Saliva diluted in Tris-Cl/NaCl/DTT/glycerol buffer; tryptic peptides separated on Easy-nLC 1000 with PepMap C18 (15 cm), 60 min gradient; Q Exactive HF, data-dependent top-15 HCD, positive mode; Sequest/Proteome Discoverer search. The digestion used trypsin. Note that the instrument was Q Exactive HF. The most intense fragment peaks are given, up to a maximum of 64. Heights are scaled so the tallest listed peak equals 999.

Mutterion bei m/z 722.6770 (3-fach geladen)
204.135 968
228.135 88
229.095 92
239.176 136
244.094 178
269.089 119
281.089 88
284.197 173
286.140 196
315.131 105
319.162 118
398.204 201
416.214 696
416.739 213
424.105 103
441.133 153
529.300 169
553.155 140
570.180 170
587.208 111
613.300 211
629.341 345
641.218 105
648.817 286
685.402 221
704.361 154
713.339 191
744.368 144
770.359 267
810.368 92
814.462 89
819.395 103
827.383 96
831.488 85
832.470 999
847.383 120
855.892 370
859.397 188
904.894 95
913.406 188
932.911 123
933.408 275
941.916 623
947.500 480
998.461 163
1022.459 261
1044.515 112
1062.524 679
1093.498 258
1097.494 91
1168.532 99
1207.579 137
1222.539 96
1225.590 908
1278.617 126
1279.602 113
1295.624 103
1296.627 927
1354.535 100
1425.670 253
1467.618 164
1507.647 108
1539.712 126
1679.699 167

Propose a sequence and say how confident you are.
GLLGDGNNEAYDDFRLPN[+0.9840]GK (confident)

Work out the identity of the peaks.
832.470 = y7, 204.135 = y2, 1296.627 = y11, 1225.590 = y10, 416.214 = y4, 1062.524 = y9, 941.916 = y17^2, 947.500 = y8, 855.892 = y15^2, 648.817 = y11^2, 933.408 = y17-17^2, 770.359 = y13^2, 1425.670 = y12, 685.402 = y6, 416.739 = y7^2, 613.300 = y10^2, 398.204 = y4-18, 286.140 = internal LGD, 713.339 = y12^2, 913.406 = y16^2, 244.094 = internal NE, 284.197 = b3, 529.300 = y5, 998.461 = y18^2, 1207.579 = y10-18, 1278.617 = y11-18, 1539.712 = y13, 932.911 = y17-18^2, 847.383 = y15-17^2, 319.162 = y3, 1279.602 = y11-17, 1044.515 = y9-18, 315.131 = internal NEA, 827.383 = y14^2, 904.894 = y16-17^2, 810.368 = b15-18^2, 229.095 = internal NN